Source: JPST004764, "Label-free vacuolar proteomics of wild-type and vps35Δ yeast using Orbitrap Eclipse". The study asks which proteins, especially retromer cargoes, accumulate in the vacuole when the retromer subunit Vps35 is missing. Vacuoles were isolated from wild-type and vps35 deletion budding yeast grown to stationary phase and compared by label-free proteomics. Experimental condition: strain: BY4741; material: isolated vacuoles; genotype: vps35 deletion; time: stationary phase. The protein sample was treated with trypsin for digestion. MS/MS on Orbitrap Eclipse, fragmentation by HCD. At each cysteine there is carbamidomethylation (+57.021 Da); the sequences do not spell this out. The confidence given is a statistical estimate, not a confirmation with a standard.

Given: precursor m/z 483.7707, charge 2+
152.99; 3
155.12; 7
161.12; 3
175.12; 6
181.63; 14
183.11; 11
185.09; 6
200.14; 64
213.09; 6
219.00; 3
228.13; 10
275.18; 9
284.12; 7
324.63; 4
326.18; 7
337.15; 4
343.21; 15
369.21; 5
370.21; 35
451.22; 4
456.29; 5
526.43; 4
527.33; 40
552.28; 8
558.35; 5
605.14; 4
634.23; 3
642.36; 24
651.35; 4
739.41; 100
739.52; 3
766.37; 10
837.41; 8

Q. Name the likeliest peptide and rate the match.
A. NIPDALPAR
ID confidence: almost certain

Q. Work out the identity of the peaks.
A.
175.12: y1 +R
343.21: y3 +PA
456.29: y4 +L
527.33: y5 +A
642.36: y6 +D
739.41: y7 +P
370.21: y7 2+
228.13: b2 +NI
326.18: y3-NH3
200.14: a2
185.09: internal PD-CO
213.09: internal PD
284.12: internal PDA

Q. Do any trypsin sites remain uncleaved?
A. It has none.